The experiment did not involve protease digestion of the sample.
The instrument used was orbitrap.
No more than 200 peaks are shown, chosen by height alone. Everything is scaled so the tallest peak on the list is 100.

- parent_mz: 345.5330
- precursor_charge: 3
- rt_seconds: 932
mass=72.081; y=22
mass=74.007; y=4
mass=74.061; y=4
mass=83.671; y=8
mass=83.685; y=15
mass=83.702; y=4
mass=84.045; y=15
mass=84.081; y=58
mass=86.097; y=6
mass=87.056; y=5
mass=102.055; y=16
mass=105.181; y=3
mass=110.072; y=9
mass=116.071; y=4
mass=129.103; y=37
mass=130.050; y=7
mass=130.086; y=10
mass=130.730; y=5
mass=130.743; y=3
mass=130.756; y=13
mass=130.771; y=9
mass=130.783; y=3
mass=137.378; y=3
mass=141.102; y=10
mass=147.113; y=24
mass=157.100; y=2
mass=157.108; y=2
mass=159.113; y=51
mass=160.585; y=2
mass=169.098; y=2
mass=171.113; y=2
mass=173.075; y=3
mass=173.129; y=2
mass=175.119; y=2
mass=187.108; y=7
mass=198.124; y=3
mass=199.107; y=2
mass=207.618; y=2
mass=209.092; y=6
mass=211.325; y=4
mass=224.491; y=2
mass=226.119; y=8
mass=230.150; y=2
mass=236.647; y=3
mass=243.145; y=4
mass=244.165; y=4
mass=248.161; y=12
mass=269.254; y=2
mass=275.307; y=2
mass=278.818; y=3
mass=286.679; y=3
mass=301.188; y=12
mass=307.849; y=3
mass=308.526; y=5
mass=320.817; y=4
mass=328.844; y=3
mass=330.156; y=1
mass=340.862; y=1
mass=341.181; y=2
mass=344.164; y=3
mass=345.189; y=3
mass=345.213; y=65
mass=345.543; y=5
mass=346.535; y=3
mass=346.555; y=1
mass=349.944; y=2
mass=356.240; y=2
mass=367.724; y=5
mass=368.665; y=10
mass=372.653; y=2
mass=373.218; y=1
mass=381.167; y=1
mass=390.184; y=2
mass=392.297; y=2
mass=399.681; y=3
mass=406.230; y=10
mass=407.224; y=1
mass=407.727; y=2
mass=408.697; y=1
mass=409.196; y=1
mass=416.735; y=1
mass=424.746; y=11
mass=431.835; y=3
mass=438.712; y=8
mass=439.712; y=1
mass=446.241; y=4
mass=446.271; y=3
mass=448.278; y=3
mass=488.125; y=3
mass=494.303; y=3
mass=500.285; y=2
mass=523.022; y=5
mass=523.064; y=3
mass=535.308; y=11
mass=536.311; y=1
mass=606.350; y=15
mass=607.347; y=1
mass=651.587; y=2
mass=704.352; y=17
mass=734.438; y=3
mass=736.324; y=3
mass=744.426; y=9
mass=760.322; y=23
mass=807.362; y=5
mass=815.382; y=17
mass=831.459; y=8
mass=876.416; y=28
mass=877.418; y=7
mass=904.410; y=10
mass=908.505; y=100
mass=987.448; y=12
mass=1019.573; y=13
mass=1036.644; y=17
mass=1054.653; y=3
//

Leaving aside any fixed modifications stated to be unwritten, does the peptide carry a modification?
Modifications to report: none.

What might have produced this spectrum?
SVNKASTVTK
Reliability: near certain, 99%

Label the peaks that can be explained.
- y1, 147.113
- y1(2+), 74.061
- y2, 248.161
- y4, 448.278
- y5, 535.308
- y6, 606.350
- y7, 734.438
- y7(2+), 367.724
- y8(2+), 424.746
- b2, 187.108
- b5, 500.285
- y1-H2O, 129.103
- y1-NH3, 130.086
- y2-H2O, 230.150
- y2-NH3(2+), 116.071
- y8-NH3, 831.459
- b2-H2O, 169.098
- a2, 159.113
- immonium V, 72.081
- immonium K-NH3, 84.081
- immonium N, 87.056
- y5 iso1, 536.311

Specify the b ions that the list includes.
b2 and b5.

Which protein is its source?
Rho family-interacting cell polarization regulator 1 (RIPOR1, Q6ZS17), residues 334 to 343.

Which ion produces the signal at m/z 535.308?
Identity of m/z 535.308: y5 - the last 5 residues (STVTK), charge 1+.

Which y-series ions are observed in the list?
y1, y2, y4, y5, y6, y7 and y8.